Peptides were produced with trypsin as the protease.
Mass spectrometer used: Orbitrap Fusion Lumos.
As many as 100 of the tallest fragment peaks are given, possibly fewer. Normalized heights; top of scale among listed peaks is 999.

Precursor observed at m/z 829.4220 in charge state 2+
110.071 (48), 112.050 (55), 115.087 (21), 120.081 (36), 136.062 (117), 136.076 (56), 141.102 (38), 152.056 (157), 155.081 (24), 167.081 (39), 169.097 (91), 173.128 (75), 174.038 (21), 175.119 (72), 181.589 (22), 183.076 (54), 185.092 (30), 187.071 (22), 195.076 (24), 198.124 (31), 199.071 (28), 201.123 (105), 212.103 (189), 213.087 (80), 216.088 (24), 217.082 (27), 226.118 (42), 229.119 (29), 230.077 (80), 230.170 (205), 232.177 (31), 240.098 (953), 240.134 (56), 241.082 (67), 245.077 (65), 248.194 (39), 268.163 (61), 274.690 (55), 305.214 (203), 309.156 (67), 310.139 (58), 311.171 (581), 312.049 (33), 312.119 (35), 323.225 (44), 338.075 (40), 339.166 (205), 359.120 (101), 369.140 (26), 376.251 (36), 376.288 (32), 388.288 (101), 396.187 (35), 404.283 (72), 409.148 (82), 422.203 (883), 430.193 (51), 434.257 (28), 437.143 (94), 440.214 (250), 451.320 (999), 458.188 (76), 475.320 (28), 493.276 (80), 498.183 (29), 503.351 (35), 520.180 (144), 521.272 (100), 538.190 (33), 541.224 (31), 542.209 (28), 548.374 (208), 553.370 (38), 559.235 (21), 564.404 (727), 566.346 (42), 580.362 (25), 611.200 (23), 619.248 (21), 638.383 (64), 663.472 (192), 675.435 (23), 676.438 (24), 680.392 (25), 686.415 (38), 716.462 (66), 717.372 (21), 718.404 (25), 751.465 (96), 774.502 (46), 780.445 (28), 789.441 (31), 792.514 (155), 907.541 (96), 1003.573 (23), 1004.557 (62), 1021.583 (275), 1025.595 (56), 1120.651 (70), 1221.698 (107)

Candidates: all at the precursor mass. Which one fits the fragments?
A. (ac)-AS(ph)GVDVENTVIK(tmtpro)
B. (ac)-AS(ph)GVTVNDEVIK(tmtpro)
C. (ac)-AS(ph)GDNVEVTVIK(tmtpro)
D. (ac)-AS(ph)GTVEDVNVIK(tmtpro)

Candidate B.

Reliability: confident
Marked peaks:
173.128 → internal VT-CO
183.076 → b(2)-H3PO4
201.123 → internal VT
217.082 → internal DE-CO
229.119 → internal EV
230.077 → internal ND
240.098 → b(3)-H3PO4
245.077 → internal DE
305.214 → tag ion
338.075 → b(3)
339.166 → b(4)-H3PO4
359.120 → internal NDE
409.148 → a(4)
430.193 → internal TVND
437.143 → b(4)
440.214 → b(5)-H3PO4
451.320 → y(1)
458.188 → internal VNDE
520.180 → b(5)-H2O
538.190 → b(5)
564.404 → y(2)
619.248 → b(6)-H2O
663.472 → y(3)
680.392 → y(10)-H2O^2
774.502 → y(4)-H2O
792.514 → y(4)
907.541 → y(5)
1003.573 → y(6)-H2O
1004.557 → y(6)-NH3
1021.583 → y(6)
1120.651 → y(7)
1221.698 → y(8)